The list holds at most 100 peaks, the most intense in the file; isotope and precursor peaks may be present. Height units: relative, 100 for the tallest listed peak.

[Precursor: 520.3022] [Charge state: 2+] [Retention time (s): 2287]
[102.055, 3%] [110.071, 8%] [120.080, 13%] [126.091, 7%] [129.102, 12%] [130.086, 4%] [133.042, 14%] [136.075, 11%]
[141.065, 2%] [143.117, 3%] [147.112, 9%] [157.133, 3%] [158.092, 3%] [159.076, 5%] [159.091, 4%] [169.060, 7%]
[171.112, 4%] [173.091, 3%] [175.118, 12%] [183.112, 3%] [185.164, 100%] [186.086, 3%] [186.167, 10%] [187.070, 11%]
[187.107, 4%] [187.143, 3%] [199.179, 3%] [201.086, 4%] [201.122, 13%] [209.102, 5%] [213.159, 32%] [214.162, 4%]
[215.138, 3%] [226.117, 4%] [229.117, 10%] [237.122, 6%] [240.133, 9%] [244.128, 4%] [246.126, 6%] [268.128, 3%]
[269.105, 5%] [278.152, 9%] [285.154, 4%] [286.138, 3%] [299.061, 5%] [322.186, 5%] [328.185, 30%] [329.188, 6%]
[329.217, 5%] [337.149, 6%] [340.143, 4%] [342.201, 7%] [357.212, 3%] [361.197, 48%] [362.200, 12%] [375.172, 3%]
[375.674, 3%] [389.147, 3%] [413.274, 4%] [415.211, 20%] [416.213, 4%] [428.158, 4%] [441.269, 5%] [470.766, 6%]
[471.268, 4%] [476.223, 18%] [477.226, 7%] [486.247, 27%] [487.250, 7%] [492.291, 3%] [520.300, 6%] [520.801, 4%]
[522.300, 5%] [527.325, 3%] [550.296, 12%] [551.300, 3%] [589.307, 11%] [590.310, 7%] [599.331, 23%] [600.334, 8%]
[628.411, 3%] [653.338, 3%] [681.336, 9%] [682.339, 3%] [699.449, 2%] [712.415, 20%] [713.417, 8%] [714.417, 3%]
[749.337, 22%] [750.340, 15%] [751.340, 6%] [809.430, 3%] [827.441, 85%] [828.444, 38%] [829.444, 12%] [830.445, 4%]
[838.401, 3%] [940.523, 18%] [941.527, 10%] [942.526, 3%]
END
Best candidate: VLDLIAHMK, very strong
Elemental formula: C47H82N12O12S; Precursor mass error: +0.2 ppm; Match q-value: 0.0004; Neutral mass: 1038.590 Da; Order not fixed by the main ion series: none
Matched peaks: imm. H 110.071, y1-H2O 129.102, y1-NH3 130.086, y1 147.112, a2 185.164, a2 isotope 186.167, internal-LD-CO 201.122, internal-AH 209.102, b2 213.159, b2 isotope 214.162, internal-LD 229.117, internal-HM 269.105, y2 278.152, internal-IAH 322.186, b3 328.185, b3 isotope 329.188, internal-AHM 340.143, internal-LDL 342.201, a4 413.274, y3 415.211, y3 isotope 416.213, b4 441.269, y8++ 470.766, y8++ isotope 471.268, y4 486.247, y4 isotope 487.250, p++ 520.300, p++ isotope 520.801, y5 599.331, y5 isotope 600.334, y6 712.415, y6 isotope 713.417, y6 2nd isotope 714.417, y7-H2O 809.430, y7 827.441, y7 isotope 828.444, y7 2nd isotope 829.444, y7 3rd isotope 830.445, y8 940.523, y8 isotope 941.527, y8 2nd isotope 942.526

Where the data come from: Benchmarking of proteomic stable isotope probing: peptides from E. coli grown with defined 13C enrichment (2%, 5%, 50%) were spiked into mouse fecal microbiome peptides at 10:1 or 100:1 ratios, in triplicate. The aim was to assess detection and atom% quantification of labeled peptides in a complex community background. Experimental condition: organism: mouse gut microbiome with Escherichia coli spike-in; material: feces peptides spiked with E. coli peptides; treatment: 13C-labeled E. coli peptide spike-in; dose: 50 atom% 13C. Proteolysis: trypsin. Run on Orbitrap Fusion, fragmented with HCD.